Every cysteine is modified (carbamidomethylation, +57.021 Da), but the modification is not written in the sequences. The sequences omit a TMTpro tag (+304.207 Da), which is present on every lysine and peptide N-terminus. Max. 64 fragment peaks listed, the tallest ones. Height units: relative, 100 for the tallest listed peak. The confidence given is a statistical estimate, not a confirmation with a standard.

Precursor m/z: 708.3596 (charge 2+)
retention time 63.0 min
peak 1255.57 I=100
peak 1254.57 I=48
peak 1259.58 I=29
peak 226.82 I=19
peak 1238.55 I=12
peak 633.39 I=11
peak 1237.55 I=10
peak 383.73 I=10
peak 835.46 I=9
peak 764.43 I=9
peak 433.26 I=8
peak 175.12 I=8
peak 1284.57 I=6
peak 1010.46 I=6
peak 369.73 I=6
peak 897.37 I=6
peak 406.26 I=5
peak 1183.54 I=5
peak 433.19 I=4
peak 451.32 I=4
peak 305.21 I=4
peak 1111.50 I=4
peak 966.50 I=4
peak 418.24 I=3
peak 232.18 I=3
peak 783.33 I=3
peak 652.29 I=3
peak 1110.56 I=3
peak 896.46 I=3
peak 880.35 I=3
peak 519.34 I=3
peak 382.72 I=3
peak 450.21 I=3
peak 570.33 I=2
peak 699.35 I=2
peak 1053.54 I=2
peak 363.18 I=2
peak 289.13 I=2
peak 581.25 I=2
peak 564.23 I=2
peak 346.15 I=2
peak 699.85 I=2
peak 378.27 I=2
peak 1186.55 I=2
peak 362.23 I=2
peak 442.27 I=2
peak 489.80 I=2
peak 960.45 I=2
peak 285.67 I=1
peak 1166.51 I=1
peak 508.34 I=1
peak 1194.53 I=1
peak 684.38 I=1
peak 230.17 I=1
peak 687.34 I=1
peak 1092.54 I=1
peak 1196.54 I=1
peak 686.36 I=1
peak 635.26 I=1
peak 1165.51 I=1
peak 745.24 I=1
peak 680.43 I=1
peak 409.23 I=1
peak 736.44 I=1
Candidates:
  TLNMAMSGMR: very strong
Modified residues: only the fixed ones | Calculated mass: 1414.7056 Da | Precursor error: -0.6 ppm | Intensity explained: 26% | Bonds covered: 9 of 9 | Observed mass: 1414.705 Da
Assignments:
y(1): 175.12
y(2)-NH3: 289.13
tag ion: 305.21
y(3)-NH3: 346.15
y(3): 363.18
a(1): 378.27
b(1): 406.26
y(4)-NH3: 433.19
y(4): 450.21
b(2): 519.34
y(5)-NH3: 564.23
y(5): 581.25
b(3): 633.39
y(6)-NH3: 635.26
y(6): 652.29
prec-H2O++: 699.35
prec-NH3++: 699.85
b(4): 764.43
y(7): 783.33
b(5): 835.46
y(8)-NH3: 880.35
y(8): 897.37
b(6): 966.50
y(9): 1010.46
b(7): 1053.54
b(8)-H2O: 1092.54
b(8): 1110.56

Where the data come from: Cleavage enzyme: trypsin. Spectrometer: Orbitrap Fusion Lumos.